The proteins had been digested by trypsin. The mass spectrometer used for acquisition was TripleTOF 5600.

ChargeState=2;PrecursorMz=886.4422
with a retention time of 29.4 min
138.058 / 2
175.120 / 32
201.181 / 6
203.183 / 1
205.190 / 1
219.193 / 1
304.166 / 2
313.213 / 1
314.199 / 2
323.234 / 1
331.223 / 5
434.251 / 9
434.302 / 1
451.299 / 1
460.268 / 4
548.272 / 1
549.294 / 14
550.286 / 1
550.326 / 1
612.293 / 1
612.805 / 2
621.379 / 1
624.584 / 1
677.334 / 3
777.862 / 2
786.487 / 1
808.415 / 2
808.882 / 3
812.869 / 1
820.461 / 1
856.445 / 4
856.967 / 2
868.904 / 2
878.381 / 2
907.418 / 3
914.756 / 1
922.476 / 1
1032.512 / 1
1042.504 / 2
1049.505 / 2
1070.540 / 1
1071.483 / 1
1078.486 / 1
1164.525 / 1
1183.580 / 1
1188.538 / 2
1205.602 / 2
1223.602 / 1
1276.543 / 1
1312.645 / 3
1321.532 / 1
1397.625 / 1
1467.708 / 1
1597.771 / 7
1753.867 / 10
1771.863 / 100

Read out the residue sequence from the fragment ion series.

Converting the precursor at m/z 886.4422 (2+) to neutral mass gives 1770.870 Da.

The y-ion series, read from the C-terminus, with a start of 19.018 (water plus a proton):
y1 175.120: +156.102 = R
y2 331.223: +156.103 = R
y3 460.268: +129.045 = E
y? 1223.602: +763.334 = an unassigned stretch
From the last y ion to the intact peptide (MH+): 548.28 = possibly D + E, or M(+15.99) + P, after taking off the terminal +304.21

b ions in order from the N-terminus, measured from a proton (1.007):
b1 434.251: +433.244 = E with the terminal +304.21
b3 677.334: +243.083 = possibly D + Q, or E + N, or G + W
b5 907.418: +230.084 = possibly E + T
b7 1183.580: +276.162 = possibly L/I + Y
b? 1597.771: +414.191 = an unassigned stretch
Subtract the last b ion from the whole peptide (MH+, less water): 156.10 = R

Between the cleavages of b 434.251 and y 1223.602, by the precursor mass: 115.03 = D
Between the cleavages of b 677.334 and y 1223.602, by the precursor mass: 128.05 = Q
Between the cleavages of b 1183.580 and y 460.268, by the precursor mass: 129.04 = E

So far the sequence reads [+304.2054]-EDQ[gap 230.084][gap 276.162]EERR, with masses in place of the unread parts.

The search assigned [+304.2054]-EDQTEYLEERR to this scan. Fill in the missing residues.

230.084: TE, 230.090 by calculation
276.162: YL, 276.147 by calculation
Calculated mass 1770.869 Da; observed 1770.870 Da.

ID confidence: 99%
Assignments:
- y1, 175.120
- y2, 331.223
- y3, 460.268
- y8++, 548.272
- y9, 1223.602
- y9++, 612.293
- b1, 434.251
- b3, 677.334
- b5, 907.418
- b7, 1183.580
- b8, 1312.645
- b10, 1597.771
- y2-NH3, 314.199
- y9-H2O, 1205.602